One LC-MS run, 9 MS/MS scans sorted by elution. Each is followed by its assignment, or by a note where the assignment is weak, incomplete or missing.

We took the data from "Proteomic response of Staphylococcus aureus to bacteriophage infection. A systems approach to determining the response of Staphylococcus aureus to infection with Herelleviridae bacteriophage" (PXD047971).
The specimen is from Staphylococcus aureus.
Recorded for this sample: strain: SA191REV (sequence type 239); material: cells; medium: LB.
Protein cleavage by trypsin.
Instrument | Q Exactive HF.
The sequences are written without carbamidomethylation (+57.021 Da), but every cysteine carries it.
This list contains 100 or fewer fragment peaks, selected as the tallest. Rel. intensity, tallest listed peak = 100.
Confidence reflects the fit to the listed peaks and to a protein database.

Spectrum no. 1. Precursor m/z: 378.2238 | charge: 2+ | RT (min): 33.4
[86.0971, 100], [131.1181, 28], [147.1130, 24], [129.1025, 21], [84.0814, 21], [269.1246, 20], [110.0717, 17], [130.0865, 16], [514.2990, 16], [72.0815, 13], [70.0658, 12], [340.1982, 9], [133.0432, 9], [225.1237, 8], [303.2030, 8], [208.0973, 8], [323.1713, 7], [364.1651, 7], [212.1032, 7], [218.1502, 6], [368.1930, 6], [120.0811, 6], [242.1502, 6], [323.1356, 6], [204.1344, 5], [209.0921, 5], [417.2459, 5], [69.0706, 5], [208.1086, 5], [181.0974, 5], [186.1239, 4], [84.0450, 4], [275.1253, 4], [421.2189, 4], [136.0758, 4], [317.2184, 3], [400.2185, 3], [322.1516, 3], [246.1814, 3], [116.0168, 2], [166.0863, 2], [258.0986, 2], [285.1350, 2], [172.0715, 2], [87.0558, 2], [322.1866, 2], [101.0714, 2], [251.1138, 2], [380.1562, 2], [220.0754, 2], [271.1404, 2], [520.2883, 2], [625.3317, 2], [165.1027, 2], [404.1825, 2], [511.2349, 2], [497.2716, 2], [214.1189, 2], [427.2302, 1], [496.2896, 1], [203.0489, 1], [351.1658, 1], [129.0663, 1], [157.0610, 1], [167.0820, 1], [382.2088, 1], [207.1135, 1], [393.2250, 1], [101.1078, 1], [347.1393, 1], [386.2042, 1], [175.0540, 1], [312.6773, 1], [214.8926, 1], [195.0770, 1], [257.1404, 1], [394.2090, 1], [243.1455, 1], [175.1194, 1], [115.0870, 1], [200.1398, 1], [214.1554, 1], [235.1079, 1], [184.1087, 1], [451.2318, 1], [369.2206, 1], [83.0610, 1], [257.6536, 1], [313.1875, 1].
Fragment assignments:
147.1130: y1 +K
218.1502: y2 +A
317.2184: y3 +V
129.1025: y1-18
130.0865: y1-17
200.1398: y2-18
208.1086: b2-18
209.0921: b2-17
322.1516: b3-18
323.1356: b3-17
421.2189: b4-18
520.2883: b5-18
101.0714: a1
369.2206: p-18^2+
70.0658: immonium P
72.0815: immonium V
84.0450: immonium Q-17
84.0814: immonium K-17
87.0558: immonium N
101.1078: immonium K
Proposed peptide: QPNVVAK
How sure: unlikely, 35%
Runners-up: n/a

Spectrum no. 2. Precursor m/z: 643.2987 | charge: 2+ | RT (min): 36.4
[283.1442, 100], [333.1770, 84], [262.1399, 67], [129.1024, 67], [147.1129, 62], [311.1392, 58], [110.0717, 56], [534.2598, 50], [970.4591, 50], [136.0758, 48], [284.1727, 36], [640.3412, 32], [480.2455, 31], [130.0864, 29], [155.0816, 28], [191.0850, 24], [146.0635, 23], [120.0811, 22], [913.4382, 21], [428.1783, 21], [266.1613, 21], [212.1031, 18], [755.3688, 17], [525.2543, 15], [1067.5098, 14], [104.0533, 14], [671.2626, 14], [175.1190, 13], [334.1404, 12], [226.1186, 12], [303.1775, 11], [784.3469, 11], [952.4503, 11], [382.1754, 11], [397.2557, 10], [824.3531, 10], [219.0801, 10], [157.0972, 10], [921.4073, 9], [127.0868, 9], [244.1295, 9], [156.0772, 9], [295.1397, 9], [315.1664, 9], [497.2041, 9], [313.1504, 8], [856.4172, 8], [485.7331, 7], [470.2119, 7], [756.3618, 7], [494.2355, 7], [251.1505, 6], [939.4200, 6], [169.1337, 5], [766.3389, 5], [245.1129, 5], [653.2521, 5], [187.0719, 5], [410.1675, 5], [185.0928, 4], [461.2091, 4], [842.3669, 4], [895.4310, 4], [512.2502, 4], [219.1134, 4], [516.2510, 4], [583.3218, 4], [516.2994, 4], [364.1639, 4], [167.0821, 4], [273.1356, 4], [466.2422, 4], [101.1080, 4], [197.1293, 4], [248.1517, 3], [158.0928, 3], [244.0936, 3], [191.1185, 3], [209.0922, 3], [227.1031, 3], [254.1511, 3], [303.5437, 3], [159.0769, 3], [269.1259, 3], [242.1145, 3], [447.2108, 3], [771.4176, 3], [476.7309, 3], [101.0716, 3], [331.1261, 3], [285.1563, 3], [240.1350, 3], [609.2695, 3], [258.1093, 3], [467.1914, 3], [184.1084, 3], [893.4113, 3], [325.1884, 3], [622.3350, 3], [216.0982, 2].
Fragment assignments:
147.1129: y1 +K
284.1727: y2 +H
397.2557: y3 +I
583.3218: y5 +GE
640.3412: y6 +G
755.3688: y7 +D
856.4172: y8 +T
913.4382: y9 +G
970.4591: y10 +G
485.7331: y10^2+
1067.5098: y11 +P
534.2598: y11^2+
219.0801: b2 +MS
129.1024: y1-18
130.0864: y1-17
266.1613: y2-18
622.3350: y6-18
895.4310: y9-18
952.4503: y10-18
476.7309: y10-18^2+
525.2543: y11-18^2+
191.0850: a2
212.1031: internal PGG
216.0982: internal GGT
242.1145: internal SPG
244.0936: internal GGE
313.1504: internal PGGT
331.1261: internal GGTD
428.1783: internal PGGTD
101.1080: immonium K
104.0533: immonium M
110.0717: immonium H
Proposed peptide: MSPGGTDGGEIHK
How sure: confident, 99%
Runners-up: n/a
Mass error: +4.7 ppm

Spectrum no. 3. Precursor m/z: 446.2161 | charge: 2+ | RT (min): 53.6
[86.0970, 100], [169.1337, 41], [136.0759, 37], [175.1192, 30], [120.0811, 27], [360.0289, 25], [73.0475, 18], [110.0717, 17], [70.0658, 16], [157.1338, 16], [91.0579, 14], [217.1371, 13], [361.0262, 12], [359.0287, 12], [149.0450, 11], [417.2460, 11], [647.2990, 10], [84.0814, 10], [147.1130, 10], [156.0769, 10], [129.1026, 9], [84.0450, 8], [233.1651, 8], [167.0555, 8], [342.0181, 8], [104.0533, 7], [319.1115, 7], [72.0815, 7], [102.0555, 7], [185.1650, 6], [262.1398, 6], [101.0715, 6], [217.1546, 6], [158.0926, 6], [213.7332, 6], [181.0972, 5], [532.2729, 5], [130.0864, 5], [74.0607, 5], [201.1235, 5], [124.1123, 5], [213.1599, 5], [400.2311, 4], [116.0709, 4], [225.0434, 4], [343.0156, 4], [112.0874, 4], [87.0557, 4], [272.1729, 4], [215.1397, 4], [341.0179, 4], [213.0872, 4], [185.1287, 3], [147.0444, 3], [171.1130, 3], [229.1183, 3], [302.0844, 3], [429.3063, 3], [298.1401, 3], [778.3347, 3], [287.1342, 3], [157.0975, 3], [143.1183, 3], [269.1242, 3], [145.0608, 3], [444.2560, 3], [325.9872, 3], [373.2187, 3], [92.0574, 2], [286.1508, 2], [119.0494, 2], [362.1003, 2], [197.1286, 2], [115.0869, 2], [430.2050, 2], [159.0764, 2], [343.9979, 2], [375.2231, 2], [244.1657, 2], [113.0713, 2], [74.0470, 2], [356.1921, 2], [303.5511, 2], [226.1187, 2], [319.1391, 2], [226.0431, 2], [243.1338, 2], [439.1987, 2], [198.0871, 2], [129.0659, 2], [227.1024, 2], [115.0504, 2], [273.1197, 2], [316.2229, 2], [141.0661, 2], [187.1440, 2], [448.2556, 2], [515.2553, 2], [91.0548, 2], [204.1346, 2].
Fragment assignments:
175.1192: y1 +R
417.2460: y3 +LE
532.2729: y4 +D
647.2990: y5 +D
778.3347: y6 +M
158.0926: y1-17
286.1508: y2-18
287.1342: y2-17
217.1371: a2
362.1003: internal MDD
84.0450: immonium E-18
86.0970: immonium L/I
102.0555: immonium E
104.0533: immonium M
112.0874: immonium R-17
Proposed peptide: LMDDLER
How sure: probable, 85%
Runners-up: n/a
Mass error: +1.0 ppm; Organism: Staphylococcus aureus

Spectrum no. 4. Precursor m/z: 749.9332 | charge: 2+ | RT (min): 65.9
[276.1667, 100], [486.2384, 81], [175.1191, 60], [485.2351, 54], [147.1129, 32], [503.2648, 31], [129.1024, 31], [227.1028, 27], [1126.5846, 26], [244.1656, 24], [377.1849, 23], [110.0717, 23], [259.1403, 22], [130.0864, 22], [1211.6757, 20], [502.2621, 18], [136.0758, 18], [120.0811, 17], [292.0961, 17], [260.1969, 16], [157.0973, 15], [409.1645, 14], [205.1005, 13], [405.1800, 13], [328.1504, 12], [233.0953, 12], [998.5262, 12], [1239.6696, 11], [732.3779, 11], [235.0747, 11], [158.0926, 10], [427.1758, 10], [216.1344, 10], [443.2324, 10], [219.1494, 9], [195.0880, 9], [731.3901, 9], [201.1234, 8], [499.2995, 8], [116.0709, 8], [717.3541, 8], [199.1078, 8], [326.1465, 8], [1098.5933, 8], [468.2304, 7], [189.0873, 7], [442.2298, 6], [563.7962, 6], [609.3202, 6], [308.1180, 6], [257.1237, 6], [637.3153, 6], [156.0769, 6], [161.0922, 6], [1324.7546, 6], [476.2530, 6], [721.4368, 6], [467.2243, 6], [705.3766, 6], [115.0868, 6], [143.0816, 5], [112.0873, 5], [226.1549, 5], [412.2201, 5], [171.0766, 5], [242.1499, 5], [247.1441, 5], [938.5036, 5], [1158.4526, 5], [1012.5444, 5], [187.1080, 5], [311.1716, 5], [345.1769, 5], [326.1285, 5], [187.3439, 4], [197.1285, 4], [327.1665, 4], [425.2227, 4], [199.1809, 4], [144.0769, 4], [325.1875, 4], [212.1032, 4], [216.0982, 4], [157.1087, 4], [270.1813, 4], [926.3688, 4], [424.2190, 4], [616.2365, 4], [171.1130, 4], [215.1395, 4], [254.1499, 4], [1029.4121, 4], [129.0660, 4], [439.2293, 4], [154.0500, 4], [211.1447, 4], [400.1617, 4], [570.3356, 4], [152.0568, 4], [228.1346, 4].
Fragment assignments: no ion series assigned
Proposed peptide: unassigned

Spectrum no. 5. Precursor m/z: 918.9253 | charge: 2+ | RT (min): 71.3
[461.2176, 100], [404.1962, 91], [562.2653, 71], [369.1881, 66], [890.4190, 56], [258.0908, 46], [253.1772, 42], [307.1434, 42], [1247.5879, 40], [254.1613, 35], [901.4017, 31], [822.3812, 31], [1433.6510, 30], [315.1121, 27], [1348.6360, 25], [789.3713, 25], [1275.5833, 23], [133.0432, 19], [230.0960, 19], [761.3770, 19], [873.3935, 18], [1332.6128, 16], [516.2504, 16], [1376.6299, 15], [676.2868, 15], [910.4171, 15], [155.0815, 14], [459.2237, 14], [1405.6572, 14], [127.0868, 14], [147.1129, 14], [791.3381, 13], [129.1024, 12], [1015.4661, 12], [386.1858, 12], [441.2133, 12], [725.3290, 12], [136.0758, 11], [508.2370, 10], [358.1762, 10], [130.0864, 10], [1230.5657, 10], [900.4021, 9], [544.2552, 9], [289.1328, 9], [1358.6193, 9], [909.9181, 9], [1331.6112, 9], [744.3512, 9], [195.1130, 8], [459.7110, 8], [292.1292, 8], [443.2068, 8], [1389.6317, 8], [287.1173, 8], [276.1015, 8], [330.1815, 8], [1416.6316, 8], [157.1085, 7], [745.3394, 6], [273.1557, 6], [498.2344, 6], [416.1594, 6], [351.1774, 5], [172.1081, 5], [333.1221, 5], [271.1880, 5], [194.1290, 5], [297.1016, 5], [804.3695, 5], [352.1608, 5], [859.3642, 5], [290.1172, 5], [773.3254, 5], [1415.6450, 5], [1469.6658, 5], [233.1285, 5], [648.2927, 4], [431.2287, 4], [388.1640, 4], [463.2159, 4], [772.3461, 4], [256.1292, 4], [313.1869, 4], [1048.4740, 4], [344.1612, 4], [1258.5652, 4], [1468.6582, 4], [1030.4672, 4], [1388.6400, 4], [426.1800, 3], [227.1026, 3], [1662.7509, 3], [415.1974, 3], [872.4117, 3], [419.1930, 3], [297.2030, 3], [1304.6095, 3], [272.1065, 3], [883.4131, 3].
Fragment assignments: no ion series assigned
Proposed peptide: none found

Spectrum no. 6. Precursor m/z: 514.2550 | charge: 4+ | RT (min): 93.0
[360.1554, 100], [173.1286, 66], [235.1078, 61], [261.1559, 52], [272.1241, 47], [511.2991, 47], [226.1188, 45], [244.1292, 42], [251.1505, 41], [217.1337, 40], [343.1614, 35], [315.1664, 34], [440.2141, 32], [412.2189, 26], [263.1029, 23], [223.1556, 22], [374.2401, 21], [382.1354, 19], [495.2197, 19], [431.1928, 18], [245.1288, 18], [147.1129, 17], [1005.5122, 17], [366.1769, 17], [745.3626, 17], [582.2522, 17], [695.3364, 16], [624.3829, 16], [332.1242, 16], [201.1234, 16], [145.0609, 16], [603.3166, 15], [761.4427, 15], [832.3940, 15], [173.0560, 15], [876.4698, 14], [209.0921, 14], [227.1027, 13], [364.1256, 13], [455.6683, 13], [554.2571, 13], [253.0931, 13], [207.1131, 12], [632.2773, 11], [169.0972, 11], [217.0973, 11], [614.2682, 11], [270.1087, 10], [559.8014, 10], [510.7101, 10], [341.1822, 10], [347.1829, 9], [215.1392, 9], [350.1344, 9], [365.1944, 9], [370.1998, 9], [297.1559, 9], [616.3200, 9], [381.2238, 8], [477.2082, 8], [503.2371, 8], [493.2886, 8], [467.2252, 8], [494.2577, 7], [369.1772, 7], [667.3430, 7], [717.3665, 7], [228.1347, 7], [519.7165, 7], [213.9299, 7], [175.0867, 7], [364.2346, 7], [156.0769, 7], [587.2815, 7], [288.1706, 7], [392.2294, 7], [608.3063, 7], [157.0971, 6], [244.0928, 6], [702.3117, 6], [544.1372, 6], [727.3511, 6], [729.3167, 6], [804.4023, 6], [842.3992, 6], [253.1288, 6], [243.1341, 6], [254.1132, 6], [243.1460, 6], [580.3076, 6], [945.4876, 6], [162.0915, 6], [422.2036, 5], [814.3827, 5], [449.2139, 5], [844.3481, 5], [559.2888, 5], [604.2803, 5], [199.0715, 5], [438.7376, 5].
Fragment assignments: no ion series assigned
Proposed peptide: unassigned

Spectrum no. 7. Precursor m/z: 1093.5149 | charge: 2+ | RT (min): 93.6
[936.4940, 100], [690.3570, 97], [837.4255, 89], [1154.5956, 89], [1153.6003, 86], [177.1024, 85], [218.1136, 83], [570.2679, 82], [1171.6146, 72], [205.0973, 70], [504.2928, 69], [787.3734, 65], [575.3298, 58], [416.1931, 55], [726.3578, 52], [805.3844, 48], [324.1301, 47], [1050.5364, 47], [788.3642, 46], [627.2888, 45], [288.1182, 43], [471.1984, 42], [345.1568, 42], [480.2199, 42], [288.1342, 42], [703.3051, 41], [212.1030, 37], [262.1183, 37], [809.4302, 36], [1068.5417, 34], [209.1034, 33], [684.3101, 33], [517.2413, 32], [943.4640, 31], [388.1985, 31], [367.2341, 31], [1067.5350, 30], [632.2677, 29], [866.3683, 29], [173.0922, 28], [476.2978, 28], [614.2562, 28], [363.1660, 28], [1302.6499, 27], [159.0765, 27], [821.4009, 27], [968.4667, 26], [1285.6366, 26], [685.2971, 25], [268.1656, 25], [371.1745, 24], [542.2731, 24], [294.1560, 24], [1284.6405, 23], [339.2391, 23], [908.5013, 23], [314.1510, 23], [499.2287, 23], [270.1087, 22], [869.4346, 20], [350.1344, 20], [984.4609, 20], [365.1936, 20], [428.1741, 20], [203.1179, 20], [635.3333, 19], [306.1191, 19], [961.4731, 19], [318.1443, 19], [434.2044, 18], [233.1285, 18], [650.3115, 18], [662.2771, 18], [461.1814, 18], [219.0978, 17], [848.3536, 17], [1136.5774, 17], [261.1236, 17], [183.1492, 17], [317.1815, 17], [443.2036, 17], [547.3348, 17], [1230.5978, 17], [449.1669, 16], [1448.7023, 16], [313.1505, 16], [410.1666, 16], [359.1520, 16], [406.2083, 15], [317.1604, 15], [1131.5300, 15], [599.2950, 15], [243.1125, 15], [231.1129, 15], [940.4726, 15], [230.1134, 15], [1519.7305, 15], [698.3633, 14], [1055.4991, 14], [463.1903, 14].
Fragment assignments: no ion series assigned
Proposed peptide: no peptide assigned

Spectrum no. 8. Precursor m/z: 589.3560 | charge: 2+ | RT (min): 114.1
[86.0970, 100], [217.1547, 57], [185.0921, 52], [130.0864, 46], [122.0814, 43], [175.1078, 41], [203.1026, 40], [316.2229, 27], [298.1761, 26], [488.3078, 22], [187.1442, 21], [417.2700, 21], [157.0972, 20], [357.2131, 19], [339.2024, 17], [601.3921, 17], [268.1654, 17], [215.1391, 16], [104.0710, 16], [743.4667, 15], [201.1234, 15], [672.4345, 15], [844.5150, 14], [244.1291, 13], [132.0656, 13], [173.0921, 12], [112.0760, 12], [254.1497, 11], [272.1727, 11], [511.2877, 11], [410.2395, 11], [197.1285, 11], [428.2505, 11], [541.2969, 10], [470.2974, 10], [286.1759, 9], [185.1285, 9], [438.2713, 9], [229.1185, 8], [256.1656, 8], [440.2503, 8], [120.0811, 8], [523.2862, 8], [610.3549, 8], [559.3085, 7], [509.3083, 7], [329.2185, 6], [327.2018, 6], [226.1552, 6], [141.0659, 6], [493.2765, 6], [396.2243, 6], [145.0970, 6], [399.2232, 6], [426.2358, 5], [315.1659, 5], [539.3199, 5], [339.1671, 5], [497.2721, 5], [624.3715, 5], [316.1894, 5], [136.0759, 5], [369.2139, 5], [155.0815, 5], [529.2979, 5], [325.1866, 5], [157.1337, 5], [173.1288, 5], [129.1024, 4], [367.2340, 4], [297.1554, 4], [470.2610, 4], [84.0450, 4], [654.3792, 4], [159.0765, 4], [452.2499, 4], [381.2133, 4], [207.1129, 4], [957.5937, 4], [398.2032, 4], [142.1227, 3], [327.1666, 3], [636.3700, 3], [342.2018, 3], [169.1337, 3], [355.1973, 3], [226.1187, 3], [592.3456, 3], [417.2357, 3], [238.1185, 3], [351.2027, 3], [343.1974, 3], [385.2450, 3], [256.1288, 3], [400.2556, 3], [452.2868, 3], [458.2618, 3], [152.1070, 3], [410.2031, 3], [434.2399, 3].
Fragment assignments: no ion series assigned
Proposed peptide: not identified

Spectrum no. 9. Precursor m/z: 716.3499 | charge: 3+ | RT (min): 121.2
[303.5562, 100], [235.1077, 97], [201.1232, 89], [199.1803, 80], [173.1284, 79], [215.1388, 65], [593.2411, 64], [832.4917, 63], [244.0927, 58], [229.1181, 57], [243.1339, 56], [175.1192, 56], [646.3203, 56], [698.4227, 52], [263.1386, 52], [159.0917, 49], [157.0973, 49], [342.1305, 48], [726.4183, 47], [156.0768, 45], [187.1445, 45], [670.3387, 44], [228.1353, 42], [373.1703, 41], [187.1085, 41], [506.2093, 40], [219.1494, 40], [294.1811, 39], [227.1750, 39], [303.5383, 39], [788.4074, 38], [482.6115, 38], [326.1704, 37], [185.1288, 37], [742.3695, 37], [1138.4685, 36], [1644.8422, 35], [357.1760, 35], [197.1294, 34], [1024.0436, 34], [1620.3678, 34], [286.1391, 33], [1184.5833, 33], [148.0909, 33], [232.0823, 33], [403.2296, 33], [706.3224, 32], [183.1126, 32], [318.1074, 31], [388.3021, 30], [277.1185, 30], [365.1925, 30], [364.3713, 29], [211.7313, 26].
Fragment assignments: no ion series assigned
Proposed peptide: unassigned